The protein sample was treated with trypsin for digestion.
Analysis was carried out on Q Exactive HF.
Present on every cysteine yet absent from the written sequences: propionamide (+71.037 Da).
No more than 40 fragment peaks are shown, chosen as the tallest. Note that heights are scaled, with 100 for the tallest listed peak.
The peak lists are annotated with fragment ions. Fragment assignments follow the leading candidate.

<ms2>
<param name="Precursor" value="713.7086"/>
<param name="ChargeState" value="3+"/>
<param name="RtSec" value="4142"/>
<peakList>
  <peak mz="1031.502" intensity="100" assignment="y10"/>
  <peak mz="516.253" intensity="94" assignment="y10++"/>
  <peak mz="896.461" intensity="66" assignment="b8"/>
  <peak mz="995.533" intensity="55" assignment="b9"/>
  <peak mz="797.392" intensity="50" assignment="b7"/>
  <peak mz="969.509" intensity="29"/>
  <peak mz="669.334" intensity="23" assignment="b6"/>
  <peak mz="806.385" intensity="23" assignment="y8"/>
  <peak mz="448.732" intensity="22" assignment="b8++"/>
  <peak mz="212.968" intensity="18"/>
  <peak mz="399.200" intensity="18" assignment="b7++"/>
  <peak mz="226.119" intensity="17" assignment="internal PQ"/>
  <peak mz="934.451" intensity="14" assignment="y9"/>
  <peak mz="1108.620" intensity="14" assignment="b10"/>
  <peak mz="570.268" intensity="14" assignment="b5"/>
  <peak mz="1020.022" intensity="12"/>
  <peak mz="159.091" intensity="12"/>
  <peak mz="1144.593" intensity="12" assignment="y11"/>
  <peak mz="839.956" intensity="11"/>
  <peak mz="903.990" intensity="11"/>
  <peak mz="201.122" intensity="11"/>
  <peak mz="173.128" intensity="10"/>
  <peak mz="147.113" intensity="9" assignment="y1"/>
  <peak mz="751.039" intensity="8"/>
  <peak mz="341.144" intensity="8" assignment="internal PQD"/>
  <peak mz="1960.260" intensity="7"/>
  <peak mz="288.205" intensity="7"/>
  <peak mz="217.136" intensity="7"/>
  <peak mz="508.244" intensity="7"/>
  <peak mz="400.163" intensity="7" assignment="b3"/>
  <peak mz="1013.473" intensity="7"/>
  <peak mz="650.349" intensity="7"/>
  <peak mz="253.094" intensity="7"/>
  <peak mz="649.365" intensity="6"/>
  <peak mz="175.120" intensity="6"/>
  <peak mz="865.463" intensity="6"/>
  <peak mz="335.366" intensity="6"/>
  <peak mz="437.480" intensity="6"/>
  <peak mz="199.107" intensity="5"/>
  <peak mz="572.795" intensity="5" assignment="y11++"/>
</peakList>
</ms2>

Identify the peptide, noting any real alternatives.
* DFHGLVQVVIPQDESAASVK (99%)

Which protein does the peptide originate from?
Aspartate--tRNA ligase, mitochondrial (DARS2, A6QPU5), residues 82 to 101.